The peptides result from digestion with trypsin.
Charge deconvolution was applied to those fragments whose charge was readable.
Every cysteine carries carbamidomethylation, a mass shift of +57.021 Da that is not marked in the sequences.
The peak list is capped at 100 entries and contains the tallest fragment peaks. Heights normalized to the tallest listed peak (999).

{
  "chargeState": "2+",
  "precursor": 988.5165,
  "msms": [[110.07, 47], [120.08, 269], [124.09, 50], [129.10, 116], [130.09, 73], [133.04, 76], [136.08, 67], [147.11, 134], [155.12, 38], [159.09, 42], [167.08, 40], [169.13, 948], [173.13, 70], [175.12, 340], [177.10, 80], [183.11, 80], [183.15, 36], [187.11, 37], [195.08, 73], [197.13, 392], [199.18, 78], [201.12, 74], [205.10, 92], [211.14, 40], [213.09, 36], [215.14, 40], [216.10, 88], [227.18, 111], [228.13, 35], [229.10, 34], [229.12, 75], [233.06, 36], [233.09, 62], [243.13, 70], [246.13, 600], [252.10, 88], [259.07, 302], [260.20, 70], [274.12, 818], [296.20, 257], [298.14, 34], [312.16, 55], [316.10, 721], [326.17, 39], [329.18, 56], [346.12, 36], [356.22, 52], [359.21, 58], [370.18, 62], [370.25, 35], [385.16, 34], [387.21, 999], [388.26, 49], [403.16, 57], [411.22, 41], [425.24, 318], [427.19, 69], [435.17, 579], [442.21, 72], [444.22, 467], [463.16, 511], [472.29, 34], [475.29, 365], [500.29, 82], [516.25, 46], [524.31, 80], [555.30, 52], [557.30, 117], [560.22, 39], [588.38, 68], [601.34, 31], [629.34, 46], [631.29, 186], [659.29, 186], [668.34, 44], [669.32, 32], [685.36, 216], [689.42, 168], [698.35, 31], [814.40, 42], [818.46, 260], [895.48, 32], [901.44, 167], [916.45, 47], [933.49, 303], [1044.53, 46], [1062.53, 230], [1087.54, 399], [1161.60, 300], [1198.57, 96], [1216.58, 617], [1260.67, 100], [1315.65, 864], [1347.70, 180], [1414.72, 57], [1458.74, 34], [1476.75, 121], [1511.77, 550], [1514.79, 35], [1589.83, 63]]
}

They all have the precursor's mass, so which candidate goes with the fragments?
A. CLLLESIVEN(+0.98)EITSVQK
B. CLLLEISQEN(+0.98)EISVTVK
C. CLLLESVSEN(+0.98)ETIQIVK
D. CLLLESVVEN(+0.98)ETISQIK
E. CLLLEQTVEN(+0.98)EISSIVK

Choose D, CLLLESVVEN(+0.98)ETISQIK.

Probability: 99%
Peak assignments: 129.10: y1-H2O, 130.09: y1-NH3, 133.04: a1, 147.11: y1, 246.13: a2, 260.20: y2, 274.12: b2, 329.18: int ISQ, 346.12: int N(+0.98)ET, 356.22: int LLE, 359.21: a3, 370.25: y3-H2O, 387.21: b3, 388.26: y3, 472.29: a4, 475.29: y4, 500.29: b4, 588.38: y5, 601.34: a5, 629.34: b5, 689.42: y6, 698.35: b6-H2O, 818.46: y7, 933.49: y8, 1044.53: y9-H2O, 1062.53: y9, 1161.60: y10, 1260.67: y11, 1347.70: y12, 1458.74: y13-H2O, 1476.75: y13, 1589.83: y14